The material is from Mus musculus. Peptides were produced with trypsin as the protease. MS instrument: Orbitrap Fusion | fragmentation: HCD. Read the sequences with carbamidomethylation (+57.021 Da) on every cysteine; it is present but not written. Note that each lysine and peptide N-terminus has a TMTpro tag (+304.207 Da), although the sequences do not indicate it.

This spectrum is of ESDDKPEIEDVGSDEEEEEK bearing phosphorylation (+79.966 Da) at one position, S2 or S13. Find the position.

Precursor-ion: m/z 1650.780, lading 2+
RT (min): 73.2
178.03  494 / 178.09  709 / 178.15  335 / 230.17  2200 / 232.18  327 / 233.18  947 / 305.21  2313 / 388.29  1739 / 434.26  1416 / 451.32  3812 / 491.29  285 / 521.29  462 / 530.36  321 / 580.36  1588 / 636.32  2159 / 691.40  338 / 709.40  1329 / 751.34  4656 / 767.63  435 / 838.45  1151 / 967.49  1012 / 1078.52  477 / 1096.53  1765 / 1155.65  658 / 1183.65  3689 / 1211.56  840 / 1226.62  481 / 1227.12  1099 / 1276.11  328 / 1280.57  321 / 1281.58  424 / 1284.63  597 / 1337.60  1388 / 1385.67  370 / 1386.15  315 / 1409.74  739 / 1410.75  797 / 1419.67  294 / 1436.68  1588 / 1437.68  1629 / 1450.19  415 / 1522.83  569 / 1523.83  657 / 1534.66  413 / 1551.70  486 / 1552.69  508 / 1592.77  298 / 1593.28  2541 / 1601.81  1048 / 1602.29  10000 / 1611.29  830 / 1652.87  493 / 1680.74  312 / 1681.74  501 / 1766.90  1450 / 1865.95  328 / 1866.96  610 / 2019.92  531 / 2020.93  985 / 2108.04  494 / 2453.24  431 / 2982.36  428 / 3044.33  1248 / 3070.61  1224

The modification is located at S13, i.e. ESDDKPEIEDVGS[Phospho]DEEEEEK. b3 at 636.32, b4 at 751.34 and b5 at 1183.65 can be matched with the modification on S13, but not with it on S2.

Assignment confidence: 99%
Labelled peaks:
ion	m/z
b4	751.34
y1	451.32
b5	1183.65
intact tag	305.21
b3	636.32
y6	1096.53
y10-H3PO4 iso1	1437.68
y2	580.36
y10-H3PO4	1436.68
b10	1766.90
b1	434.26
y9-H3PO4	1337.60
y3	709.40
y4	838.45
y16-H3PO4 2+ iso1	1227.12
y5	967.49
y15-H3PO4 iso1	2020.93
y7	1211.56
b7 iso1	1410.75
b7	1409.74
a5	1155.65
b8 iso1	1523.83
b11 iso1	1866.96
b8	1522.83
y15-H3PO4	2019.92
y11-H3PO4 iso1	1552.69
y12-H3PO4 iso1	1681.74
y11-H3PO4	1551.70
y16-H3PO4 2+	1226.62
y6-H2O	1078.52
b2	521.29
y8-H3PO4 iso1	1281.58
y10	1534.66
y3-H2O	691.40
b11	1865.95
y8-H3PO4	1280.57
internal KP	530.36
y12-H3PO4	1680.74